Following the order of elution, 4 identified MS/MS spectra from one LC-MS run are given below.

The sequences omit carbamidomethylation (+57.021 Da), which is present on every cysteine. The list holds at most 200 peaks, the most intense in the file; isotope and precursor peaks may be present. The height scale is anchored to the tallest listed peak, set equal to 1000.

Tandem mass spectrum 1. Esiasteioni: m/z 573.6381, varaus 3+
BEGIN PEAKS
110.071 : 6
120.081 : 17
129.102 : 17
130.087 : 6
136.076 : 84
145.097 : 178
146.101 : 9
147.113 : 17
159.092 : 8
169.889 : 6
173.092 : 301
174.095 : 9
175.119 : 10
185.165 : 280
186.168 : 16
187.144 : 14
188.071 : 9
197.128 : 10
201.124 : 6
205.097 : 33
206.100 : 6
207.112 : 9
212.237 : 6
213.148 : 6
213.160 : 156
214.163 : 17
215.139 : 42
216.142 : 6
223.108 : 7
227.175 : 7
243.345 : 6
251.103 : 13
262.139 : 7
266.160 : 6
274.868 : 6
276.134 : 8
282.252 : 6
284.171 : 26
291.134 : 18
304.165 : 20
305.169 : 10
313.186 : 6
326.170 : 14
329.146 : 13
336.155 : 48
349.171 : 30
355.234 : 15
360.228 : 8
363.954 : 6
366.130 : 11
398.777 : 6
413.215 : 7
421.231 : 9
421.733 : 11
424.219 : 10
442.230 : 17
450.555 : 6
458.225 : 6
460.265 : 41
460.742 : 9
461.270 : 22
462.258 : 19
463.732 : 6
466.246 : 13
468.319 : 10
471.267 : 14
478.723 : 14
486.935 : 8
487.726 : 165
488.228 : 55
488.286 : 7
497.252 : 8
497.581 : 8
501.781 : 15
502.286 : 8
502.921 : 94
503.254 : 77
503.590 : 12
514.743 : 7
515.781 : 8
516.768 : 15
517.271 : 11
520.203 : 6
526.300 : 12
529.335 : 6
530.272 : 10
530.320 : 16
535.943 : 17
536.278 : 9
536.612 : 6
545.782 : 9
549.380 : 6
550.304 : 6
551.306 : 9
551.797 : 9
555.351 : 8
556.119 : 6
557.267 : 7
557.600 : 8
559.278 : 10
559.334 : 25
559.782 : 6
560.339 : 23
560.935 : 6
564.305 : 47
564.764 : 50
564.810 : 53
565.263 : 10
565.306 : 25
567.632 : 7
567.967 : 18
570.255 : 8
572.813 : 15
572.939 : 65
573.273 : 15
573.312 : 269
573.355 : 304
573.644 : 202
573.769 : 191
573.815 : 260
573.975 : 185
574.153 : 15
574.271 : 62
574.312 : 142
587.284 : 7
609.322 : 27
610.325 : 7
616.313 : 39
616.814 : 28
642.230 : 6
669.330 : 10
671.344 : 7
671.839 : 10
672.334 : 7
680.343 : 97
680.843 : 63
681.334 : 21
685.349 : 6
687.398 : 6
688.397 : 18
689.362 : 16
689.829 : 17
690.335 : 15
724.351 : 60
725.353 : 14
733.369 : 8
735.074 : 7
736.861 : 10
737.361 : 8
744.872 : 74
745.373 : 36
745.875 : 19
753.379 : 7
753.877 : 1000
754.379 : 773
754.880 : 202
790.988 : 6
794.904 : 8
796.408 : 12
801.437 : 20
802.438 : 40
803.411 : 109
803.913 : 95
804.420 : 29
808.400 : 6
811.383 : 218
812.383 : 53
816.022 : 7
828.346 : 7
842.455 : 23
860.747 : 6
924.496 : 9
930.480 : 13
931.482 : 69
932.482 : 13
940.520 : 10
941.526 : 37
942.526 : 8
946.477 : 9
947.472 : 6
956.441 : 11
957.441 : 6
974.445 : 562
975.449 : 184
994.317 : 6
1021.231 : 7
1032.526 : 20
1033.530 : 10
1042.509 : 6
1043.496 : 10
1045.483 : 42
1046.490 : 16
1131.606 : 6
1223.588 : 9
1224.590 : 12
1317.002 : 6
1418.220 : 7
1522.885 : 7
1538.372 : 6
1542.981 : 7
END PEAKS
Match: LVFQERAWYLEHK (99%)
Fragment annotation: 147.113 is y1, 284.171 is y2, 413.215 is y3, 207.112 is y3++, 526.300 is y4, 689.362 is y5, 946.477 is y7, 551.797 is y8++, 616.313 is y9++, 680.343 is y10++, 753.877 is y11++, 502.921 is y11+++, 803.411 is y12++, 535.943 is y12+++, 213.160 is b2, 360.228 is b3, 488.286 is b4, 515.781 is b8++, 129.102 is y1-H2O, 130.087 is y1-NH3, 266.160 is y2-H2O, 671.344 is y5-H2O, 744.872 is y11-H2O++, 794.904 is y12-NH3++, 185.165 is a2, 567.632 is parent-H2O+++, 567.967 is parent-NH3+++, 276.134 is int FQ, 110.071 is imm. H, 120.081 is imm. F, 136.076 is imm. Y, 159.092 is imm. W, 186.168 is a2 isotope, 214.163 is b2 isotope, 503.254 is y11+++ isotope, 503.590 is y11+++ 2nd isotope, 536.278 is y12+++ isotope, 536.612 is y12+++ 2nd isotope, 616.814 is y9++ isotope, 680.843 is y10++ isotope, 745.373 is y11-H2O++ isotope, 745.875 is y11-H2O++ 2nd isotope, 754.379 is y11++ isotope, 754.880 is y11++ 2nd isotope, 803.913 is y12++ isotope, 804.420 is y12++ 2nd isotope, 947.472 is y7 isotope

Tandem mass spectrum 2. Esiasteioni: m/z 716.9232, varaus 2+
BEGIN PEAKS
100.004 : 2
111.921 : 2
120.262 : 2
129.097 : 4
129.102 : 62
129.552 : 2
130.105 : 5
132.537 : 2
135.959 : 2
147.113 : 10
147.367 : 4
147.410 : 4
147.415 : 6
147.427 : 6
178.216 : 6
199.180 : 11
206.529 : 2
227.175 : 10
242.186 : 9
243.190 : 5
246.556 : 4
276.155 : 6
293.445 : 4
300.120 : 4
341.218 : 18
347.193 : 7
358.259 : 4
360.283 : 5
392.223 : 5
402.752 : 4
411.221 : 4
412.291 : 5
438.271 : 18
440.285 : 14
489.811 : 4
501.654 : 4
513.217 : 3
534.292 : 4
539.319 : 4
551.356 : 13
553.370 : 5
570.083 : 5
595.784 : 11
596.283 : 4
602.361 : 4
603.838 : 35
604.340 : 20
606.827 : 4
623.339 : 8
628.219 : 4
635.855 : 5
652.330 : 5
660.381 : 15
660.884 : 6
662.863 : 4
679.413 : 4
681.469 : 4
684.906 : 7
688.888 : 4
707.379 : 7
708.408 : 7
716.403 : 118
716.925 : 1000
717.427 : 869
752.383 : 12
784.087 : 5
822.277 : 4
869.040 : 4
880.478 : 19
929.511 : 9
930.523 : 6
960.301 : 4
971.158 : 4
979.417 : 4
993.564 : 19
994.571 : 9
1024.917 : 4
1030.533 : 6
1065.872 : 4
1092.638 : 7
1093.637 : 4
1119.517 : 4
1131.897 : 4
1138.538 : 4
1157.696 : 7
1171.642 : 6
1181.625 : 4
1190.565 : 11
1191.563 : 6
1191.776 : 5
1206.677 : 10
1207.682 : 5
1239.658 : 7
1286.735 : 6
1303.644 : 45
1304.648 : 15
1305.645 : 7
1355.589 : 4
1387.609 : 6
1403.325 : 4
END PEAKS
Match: LLNVLKEYIAEK (99%)
Fragment annotation: 147.113 is y1, 276.155 is y2, 347.193 is y3, 623.339 is y5, 752.383 is y6, 880.478 is y7, 993.564 is y8, 1092.638 is y9, 1206.677 is y10, 603.838 is y10++, 660.381 is y11++, 227.175 is b2, 341.218 is b3, 440.285 is b4, 553.370 is b5, 681.469 is b6, 1157.696 is b10, 1286.735 is b11, 129.102 is y1-H2O, 199.180 is a2, 412.291 is a4, 708.408 is parent-NH3++, 716.925 is parent++, 534.292 is int LKEY, 130.105 is y1-H2O isotope, 604.340 is y10++ isotope, 660.884 is y11++ isotope, 717.427 is parent++ isotope, 994.571 is y8 isotope, 1093.637 is y9 isotope, 1207.682 is y10 isotope

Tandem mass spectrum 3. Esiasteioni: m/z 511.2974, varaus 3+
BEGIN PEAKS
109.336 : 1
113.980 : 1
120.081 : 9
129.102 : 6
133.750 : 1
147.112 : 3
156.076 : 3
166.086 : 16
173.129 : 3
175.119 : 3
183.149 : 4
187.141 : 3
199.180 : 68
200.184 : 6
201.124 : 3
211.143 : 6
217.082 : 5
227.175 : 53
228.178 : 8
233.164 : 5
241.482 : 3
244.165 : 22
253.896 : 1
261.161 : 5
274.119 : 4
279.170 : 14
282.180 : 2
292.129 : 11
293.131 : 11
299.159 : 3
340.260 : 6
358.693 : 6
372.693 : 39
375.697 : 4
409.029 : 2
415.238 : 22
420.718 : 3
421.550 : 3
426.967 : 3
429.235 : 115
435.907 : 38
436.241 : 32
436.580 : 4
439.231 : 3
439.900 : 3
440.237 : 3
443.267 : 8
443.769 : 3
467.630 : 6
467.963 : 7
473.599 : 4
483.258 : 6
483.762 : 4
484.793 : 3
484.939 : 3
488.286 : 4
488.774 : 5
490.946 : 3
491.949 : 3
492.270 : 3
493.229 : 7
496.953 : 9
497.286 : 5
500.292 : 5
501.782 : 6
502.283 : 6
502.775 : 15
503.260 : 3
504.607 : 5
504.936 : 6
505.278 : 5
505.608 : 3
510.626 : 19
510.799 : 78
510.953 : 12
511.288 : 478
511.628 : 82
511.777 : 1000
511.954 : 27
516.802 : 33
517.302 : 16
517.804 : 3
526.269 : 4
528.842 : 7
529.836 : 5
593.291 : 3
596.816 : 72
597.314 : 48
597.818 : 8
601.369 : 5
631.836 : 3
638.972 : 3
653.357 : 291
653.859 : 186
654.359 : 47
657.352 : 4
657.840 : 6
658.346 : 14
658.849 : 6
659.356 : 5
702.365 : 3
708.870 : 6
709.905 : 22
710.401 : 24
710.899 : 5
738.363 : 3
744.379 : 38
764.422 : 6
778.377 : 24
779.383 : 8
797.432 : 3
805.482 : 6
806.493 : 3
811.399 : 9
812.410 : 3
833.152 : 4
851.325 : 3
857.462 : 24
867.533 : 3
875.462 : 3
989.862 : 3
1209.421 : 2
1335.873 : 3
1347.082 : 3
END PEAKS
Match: IILCFSPVGRTLR (99%)
Fragment annotation: 175.119 is y1, 443.267 is y8++, 516.802 is y9++, 596.816 is y10++, 653.357 is y11++, 435.907 is y11+++, 709.905 is y12++, 227.175 is b2, 340.260 is b3, 500.292 is b4, 199.180 is a2, 120.081 is imm. F, 200.184 is a2 isotope, 228.178 is b2 isotope, 436.241 is y11+++ isotope, 436.580 is y11+++ 2nd isotope, 443.769 is y8++ isotope, 517.302 is y9++ isotope, 517.804 is y9++ 2nd isotope, 597.314 is y10++ isotope, 597.818 is y10++ 2nd isotope, 653.859 is y11++ isotope, 654.359 is y11++ 2nd isotope, 710.401 is y12++ isotope, 710.899 is y12++ 2nd isotope

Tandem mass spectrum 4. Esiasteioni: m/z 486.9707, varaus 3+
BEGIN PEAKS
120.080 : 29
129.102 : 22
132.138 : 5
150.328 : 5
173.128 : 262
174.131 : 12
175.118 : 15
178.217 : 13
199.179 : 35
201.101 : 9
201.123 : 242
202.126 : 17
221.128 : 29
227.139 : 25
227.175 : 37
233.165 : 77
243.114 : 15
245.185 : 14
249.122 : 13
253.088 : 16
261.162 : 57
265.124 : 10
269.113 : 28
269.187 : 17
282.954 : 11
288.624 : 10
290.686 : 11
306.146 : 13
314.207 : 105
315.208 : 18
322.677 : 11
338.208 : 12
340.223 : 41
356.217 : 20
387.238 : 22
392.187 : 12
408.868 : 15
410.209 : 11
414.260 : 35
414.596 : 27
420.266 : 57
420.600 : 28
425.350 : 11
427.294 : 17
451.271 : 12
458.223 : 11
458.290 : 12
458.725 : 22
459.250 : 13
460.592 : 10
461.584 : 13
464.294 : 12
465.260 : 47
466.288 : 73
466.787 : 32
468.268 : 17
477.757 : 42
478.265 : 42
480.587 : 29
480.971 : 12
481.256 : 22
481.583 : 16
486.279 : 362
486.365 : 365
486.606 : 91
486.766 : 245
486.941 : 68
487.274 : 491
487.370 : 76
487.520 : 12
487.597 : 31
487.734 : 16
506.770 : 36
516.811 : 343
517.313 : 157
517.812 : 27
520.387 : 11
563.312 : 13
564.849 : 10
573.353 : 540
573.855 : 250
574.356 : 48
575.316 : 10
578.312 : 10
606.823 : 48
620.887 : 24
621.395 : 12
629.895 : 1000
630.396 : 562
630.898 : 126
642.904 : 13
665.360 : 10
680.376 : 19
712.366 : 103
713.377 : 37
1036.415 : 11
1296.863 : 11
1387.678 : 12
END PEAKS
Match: SLLLTSSLVTRLR (90%)
Fragment annotation: 175.118 is y1, 466.288 is y8++, 516.811 is y9++, 573.353 is y10++, 629.895 is y11++, 420.266 is y11+++, 201.123 is b2, 314.207 is b3, 427.294 is b4, 414.260 is y7-NH3++, 620.887 is y11-H2O++, 173.128 is a2, 480.971 is parent-H2O+++, 199.179 is int LL-CO, 227.175 is int LL, 174.131 is a2 isotope, 202.126 is b2 isotope, 315.208 is b3 isotope, 420.600 is y11+++ isotope, 466.787 is y8++ isotope, 517.313 is y9++ isotope, 517.812 is y9++ 2nd isotope, 573.855 is y10++ isotope, 574.356 is y10++ 2nd isotope, 630.396 is y11++ isotope, 630.898 is y11++ 2nd isotope

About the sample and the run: Sample conditions: run type: standard. Fragmentation: HCD. Sample: chemically synthesised peptides.